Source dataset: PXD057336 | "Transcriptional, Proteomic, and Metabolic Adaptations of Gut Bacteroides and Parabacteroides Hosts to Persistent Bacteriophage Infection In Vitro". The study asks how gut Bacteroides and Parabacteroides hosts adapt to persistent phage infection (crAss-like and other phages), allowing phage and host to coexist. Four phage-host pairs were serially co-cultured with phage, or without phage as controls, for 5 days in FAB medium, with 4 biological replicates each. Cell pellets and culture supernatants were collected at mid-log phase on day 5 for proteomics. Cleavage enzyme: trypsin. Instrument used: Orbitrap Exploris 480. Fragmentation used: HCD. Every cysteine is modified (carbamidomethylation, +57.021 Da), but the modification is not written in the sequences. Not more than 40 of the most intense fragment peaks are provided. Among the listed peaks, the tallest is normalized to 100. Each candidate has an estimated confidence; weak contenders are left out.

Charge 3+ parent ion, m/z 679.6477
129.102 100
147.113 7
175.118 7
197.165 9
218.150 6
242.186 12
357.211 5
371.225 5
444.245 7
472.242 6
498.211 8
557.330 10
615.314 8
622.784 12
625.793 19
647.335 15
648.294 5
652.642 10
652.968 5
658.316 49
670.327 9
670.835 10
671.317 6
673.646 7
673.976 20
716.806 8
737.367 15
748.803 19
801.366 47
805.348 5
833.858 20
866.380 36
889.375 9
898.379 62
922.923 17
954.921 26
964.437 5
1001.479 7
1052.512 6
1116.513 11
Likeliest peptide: KIEGISNANDESDREGM(+15.99)R [90%]
PTMs: oxidation on M17
Elemental formula: C79H133N27O34S
Calculated mass: 2035.9229 Da
Error: -0.8 ppm
Matched intensity: 48%
Bond coverage: 8 of 17
Order not fixed by the main ion series: S6-D10, S12-M17
Labelled peaks: 175.12 y1, 242.19 b2, 371.23 b3, 498.21 y8²⁺, 658.32 precursor-CH4SO³⁺, 673.65 precursor-H2O³⁺, 673.98 precursor-NH3³⁺, 716.81 y13-CH4SO²⁺, 748.80 y13²⁺, 805.35 y14²⁺, 833.86 y15²⁺, 866.38 y7, 889.38 y16-H2O²⁺, 898.38 y16²⁺, 922.92 y17-CH4SO²⁺, 954.92 y17²⁺
Looks chimeric with: IKDSLPTGSM(+15.99)HR/2 at m/z 679.35, with 357.21 b3, 444.25 b4, 557.33 b5, 801.37 y7, 1001.48 y9, 1116.51 y10